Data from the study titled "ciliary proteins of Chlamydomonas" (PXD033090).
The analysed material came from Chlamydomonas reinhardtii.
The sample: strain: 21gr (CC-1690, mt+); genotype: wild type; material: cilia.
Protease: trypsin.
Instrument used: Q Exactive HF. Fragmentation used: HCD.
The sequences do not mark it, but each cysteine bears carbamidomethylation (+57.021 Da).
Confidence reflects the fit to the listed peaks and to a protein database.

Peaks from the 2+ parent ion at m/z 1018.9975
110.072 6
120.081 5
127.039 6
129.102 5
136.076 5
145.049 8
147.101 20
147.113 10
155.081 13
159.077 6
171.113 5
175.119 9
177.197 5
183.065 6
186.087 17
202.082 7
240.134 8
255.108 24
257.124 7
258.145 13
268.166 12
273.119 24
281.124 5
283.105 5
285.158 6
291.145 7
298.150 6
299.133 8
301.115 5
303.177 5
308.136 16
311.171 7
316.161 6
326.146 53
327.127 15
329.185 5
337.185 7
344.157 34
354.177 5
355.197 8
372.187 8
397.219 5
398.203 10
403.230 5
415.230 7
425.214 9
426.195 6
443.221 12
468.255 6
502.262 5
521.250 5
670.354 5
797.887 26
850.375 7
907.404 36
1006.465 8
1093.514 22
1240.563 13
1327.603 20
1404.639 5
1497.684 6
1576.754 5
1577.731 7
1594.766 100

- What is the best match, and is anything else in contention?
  {"ANSAVPGLSFSVGSNQSMGAR": "confident"}

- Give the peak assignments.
  120.081 imm. F
155.081 internal PG
159.077 internal SA
171.113 internal AV
175.119 y1
186.087 b2
202.082 internal NS
240.134 internal SAV-H2O
255.108 b3-H2O
258.145 internal SAV
268.166 internal AVP
273.119 b3
303.177 y3
316.161 a4
326.146 b4-H2O
327.127 b4-NH3
344.157 b4
355.197 internal SAVP
372.187 internal NSAV
415.230 a5
425.214 b5-H2O
426.195 b5-NH3
443.221 b5
502.262 internal PGLSF
521.250 y5
797.887 y16++
850.375 y8
907.404 y9
1006.465 y10
1093.514 y11
1240.563 y12
1327.603 y13
1497.684 y15
1576.754 y16-H2O
1577.731 y16-NH3
1594.766 y16